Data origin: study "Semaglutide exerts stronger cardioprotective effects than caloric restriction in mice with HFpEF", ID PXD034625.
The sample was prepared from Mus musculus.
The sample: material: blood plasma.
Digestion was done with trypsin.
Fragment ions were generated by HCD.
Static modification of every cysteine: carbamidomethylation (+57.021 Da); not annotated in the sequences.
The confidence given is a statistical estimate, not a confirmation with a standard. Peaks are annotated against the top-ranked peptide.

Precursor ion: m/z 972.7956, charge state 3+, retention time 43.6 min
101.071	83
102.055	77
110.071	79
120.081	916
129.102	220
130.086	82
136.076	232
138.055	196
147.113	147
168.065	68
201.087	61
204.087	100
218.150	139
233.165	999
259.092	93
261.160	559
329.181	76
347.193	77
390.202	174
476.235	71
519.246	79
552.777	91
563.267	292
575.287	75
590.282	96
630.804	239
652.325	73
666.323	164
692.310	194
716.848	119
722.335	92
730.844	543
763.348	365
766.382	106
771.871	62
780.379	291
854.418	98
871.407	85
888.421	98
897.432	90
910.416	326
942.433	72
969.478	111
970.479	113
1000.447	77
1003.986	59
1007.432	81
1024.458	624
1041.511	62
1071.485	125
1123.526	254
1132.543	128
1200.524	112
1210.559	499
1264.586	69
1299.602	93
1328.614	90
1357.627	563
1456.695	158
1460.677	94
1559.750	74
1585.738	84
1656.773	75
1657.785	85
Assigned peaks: 147.11 [y1], 218.15 [y2], 347.19 [y3], 476.24 [y4], 563.27 [y5], 692.31 [y6], 763.35 [y7], 910.42 [y8], 1024.46 [y9], 1123.53 [y10], 1210.56 [y11], 1357.63 [y12], 1456.70 [y13], 1585.74 [y14], 1656.77 [y15], 1328.61 [y23++], 261.16 [b2], 390.20 [b3], 519.25 [b4], 590.28 [b5], 969.48 [b8], 1132.54 [b9], 630.80 [b10++], 666.32 [b11++], 1460.68 [b12], 730.84 [b12++], 1559.75 [b13], 780.38 [b13++], 897.43 [b15++], 1003.99 [b17++], 129.10 [y1-H2O], 130.09 [y1-NH3], 329.18 [y3-H2O], 1007.43 [y9-NH3], 722.34 [b12-NH3++], 771.87 [b13-NH3++], 888.42 [b15-H2O++], 233.17 [a2], 201.09 [EA internal], 259.09 [EE internal], 101.07 [immonium Q], 102.06 [immonium E], 110.07 [immonium H], 120.08 [immonium F], 136.08 [immonium Y], 970.48 [b8 isotope], 1657.79 [y15 isotope]
Interpretation: FLEEAKNHYQAEVFSVNFAESEEAK, probability 0.99
Elemental formula: C131H190N32O44; Mass error: +1.2 ppm; Cleavages seen: 21 of 24; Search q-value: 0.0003; Precursor neutral mass: 2915.365 Da; Residues whose order the peaks leave open: F1-L2, K6-H8